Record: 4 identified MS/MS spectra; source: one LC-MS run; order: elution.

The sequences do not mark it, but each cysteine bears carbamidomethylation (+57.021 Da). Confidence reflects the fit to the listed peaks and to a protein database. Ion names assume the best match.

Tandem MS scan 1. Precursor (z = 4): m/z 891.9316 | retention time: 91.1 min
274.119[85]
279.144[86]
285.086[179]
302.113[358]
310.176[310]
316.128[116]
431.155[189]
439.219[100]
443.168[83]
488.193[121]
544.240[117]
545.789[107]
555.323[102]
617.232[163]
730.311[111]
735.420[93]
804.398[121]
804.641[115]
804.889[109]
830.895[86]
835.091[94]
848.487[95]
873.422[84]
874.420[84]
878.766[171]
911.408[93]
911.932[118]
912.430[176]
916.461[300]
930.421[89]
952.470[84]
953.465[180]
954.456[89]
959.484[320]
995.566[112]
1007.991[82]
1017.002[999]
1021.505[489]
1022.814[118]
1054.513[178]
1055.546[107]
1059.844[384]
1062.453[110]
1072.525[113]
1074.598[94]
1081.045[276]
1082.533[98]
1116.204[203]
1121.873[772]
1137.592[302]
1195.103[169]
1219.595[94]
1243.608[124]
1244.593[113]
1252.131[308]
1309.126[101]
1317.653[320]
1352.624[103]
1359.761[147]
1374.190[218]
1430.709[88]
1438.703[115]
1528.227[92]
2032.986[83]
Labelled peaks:
mz,ion
310.176,y2 +YK
439.219,y3 +E
911.408,y7
1352.624,y11
911.932,y14^2+ +WQR
2032.986,y16 +PI
1017.002,y16^2+
1081.045,y17^2+ +K
1137.592,y18^2+ +I
1195.103,y19^2+ +D
1252.131,y20^2+ +N
835.091,y20^3+
1317.653,y21^2+ +M
878.766,y21^3+
1374.190,y22^2+ +L
916.461,y22^3+
1438.703,y23^2+ +E
959.484,y23^3+
1021.505,y24^3+ +W
1059.844,y25^3+ +D
1121.873,y26^3+ +W
1007.991,y16-18^2+
1072.525,y17-17^2+
1243.608,y20-17^2+
1309.126,y21-17^2+
912.430,b7-18
274.119,int(WD-28)
302.113,int(WD)
316.128,int(WE)
431.155,int(DWE)
488.193,int(WDW)
544.240,int(DWEL)
617.232,int(WDWE)
Proposed sequence: TVWDWELMNDIKPIWQRPSKEVEEDEYK via the M+1 peak - 90%
Molecular formula: C162H239N39O50S
Bonds covered: 16 of 27
Source protein: Endoplasmin (HSP90B1, P14625)
Residues the ladder does not order: T1-V2, P13-I14, W15-R17, P18-E21, V22-D25, Y27-K28

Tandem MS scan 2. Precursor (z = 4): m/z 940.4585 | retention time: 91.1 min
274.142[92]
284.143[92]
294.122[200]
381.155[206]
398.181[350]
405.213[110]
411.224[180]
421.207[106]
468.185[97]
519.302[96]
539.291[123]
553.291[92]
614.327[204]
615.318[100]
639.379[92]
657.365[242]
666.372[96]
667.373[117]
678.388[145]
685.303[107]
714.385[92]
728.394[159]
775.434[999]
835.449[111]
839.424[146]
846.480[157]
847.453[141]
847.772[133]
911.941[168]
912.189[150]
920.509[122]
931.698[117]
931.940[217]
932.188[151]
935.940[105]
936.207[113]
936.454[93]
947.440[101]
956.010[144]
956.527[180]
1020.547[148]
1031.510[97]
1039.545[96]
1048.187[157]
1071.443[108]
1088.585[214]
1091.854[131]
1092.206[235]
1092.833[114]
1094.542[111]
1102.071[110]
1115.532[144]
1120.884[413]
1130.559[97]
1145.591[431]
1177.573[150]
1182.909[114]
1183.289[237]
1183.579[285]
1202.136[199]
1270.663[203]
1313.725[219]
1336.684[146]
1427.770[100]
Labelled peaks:
mz,ion
411.224,y3 +YTK
678.388,y6 +PGL
775.434,y7 +P
846.480,y8 +A
1088.585,y10 +NQ
1313.725,y12 +PK
657.365,y12^2+
1427.770,y13 +N
714.385,y13^2+
835.449,y15^2+ +LE
920.509,y17^2+ +GI
956.010,y18^2+ +A
1020.547,y19^2+ +E
1102.071,y20^2+ +Y
1145.591,y21^2+ +S
1202.136,y22^2+ +I
1270.663,y23^2+ +H
847.453,y23^3+
1048.187,y28^3+
1091.854,y29^3+ +M
1120.884,y30^3+ +S
1182.909,y31^3+ +W
398.181,b3 +NPW
956.527,y9-18
381.155,b3-17
468.185,b4-17
935.940,p-17^4+
539.291,int(PKNQA)
Proposed sequence: NPWSMDENLMHISYEAGILENPKNQAPPGLYTK via the M+1 peak - 85%
Molecular formula: C167H253N43O52S2
Bonds covered: 19 of 32
Source protein: Argininosuccinate synthase (ASS1, P00966)
Residues the ladder does not order: N1-P2, D6-M10, G17-I18, L19-E20, P22-K23, N24-Q25, P28-L30, Y31-K33

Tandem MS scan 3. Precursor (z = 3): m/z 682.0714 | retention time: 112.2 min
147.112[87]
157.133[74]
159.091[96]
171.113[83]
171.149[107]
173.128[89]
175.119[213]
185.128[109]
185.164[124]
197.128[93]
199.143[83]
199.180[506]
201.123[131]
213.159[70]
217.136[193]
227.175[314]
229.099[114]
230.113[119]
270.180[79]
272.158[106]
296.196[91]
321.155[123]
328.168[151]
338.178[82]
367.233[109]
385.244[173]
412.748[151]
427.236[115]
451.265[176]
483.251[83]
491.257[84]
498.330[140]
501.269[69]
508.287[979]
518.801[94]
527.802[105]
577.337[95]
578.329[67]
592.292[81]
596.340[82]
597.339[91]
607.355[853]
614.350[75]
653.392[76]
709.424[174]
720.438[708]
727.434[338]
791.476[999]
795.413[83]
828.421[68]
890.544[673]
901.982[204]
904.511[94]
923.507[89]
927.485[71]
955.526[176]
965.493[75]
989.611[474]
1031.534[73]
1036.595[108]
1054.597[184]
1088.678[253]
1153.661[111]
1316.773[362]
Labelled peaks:
mz,ion
175.119,y1 +R
338.178,y2 +Y
451.265,y3 +L
508.287,y4 +G
607.355,y5 +V
720.438,y6 +I
791.476,y7 +A
890.544,y8 +V
989.611,y9 +V
1088.678,y10 +V
1316.773,y12 +PM
577.337,y16^3+
227.175,b2 +IL
385.244,b4 +SA
498.330,b5 +I
727.434,b7 +TQ
955.526,b9 +PM
1054.597,b10 +V
1153.661,b11 +V
321.155,y2-17
491.257,y4-17
296.196,b3-18
367.233,b4-18
709.424,b7-18
199.180,a2
157.133,int(AI-28)
171.113,int(VA)
171.149,int(VV-28)
173.128,int(LS-28)
185.128,int(AI)
185.164,int(IV-28)
199.143,int(VV)
201.123,int(LS)
213.159,int(IV)
229.099,int(PM)
230.113,int(TQ)
270.180,int(VVA)
272.158,int(LSA)
328.168,int(PMV)
427.236,int(PMVV)
597.339,int(PMVVVA)
Proposed sequence: ILSAITQPMVVVAIVGLYR via the M+1 peak - 90%
Molecular formula: C95H163N23O24S
Bonds covered: 15 of 18
Source protein: Guanylate-binding protein 1 (GBP1, P32455)
Residues the ladder does not order: T6-Q7, P8-M9

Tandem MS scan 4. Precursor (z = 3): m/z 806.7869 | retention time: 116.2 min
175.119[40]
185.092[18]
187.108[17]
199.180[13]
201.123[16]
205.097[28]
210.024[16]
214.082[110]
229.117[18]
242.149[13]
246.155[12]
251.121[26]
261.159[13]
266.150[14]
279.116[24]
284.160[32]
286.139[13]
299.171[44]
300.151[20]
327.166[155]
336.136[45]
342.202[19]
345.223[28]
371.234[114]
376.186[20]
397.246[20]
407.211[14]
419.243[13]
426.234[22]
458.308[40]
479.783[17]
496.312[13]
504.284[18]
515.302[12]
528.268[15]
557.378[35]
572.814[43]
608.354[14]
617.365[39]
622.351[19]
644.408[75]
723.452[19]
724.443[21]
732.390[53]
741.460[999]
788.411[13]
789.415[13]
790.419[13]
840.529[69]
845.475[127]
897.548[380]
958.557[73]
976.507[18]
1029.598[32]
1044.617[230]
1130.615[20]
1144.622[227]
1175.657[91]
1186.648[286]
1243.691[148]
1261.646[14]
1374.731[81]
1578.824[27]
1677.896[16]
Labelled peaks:
mz,ion
175.119,y1 +R
246.155,y2 +A
345.223,y3 +V
458.308,y4 +I
557.378,y5 +V
644.408,y6 +S
741.460,y7 +P
371.234,y7^2+
840.529,y8 +V
897.548,y9 +G
1044.617,y10 +F
1175.657,y11 +M
504.284,b4
617.365,b5 +L
732.390,b6 +D
845.475,b7 +L
958.557,b8 +I
479.783,b8^2+
1029.598,b9 +A
515.302,b9^2+
1144.622,b10 +D
572.814,b10^2+
1243.691,b11 +V
622.351,b11^2+
1374.731,b12 +M
1578.824,b14 +FG
1677.896,b15 +V
723.452,y7-18
185.092,int(PS)
187.108,int(SV)
201.123,int(DL-28)
205.097,int(FG)
229.117,int(DL)
251.121,int(MF-28)
261.159,int(LF)
266.150,int(VPS-18)
279.116,int(MF)
284.160,int(VPS)
286.139,int(ADV)
336.136,int(MFG)
342.202,int(LDL)
376.186,int(DLF)
397.246,int(PSVI)
496.312,int(PSVIV)
Proposed sequence: KDLFLDLIADVMFGVPSVIVAR - 99%
Molecular formula: C113H184N26O30S
Bonds covered: 18 of 21
Source protein: Liver carboxylesterase 1 (CES1, P23141)
Residues the ladder does not order: K1-F4

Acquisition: The sample comes from Homo sapiens. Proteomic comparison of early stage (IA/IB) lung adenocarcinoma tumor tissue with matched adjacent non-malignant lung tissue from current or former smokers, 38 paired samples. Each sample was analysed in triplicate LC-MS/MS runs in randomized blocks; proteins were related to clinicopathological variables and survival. Experimental condition: material: lung tissue; clinical group: lung adenocarcinoma tumor; method: nanoLC-MS/MS, Q Exactive Plus, data-dependent, label-free. Enzyme used for proteolysis: trypsin. The spectra were recorded with HCD fragmentation.